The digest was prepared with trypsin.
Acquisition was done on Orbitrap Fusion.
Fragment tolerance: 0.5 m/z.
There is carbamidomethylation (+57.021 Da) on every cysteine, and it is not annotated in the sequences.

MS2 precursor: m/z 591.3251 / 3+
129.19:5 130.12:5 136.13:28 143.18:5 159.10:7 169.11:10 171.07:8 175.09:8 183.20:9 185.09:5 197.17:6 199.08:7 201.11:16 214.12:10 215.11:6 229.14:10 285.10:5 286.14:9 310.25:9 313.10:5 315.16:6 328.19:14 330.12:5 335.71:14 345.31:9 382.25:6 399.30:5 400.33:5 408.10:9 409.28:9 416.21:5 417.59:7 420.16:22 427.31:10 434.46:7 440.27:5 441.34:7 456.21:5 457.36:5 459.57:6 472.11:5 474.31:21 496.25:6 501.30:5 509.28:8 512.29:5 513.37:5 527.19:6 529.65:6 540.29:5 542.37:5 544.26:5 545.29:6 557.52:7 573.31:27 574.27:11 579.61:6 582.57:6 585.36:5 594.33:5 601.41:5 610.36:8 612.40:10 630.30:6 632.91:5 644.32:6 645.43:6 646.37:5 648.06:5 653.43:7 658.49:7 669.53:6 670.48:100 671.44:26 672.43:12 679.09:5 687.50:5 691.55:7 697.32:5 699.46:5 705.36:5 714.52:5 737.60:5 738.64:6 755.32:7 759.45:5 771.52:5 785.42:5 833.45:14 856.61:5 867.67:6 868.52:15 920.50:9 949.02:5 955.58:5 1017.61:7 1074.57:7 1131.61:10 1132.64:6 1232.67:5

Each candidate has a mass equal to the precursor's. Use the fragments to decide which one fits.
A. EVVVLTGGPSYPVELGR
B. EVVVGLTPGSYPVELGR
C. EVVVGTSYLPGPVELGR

Selected: A, EVVVLTGGPSYPVELGR. Per candidate, the matched b and y ions number 19 for A, 13 for B and 12 for C.

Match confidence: very strong
Ion assignments:
mz,ion
670.48,y6
136.13,immonium Y
573.31,y5
671.44,y6 isotope
474.31,y4
201.11,a2
833.45,y7
328.19,b3
335.71,y6++
574.27,y5 isotope
214.12,y2-H2O or b4++
1131.61,y11
229.14,b2
427.31,b4
310.25,b3-H2O
345.31,y3
409.28,b4-H2O
920.50,y8
509.28,y9++
175.09,y1
653.43,y6-NH3
1017.61,y9
1074.57,y10
1132.64,y11 isotope
1232.67,y12
540.29,b5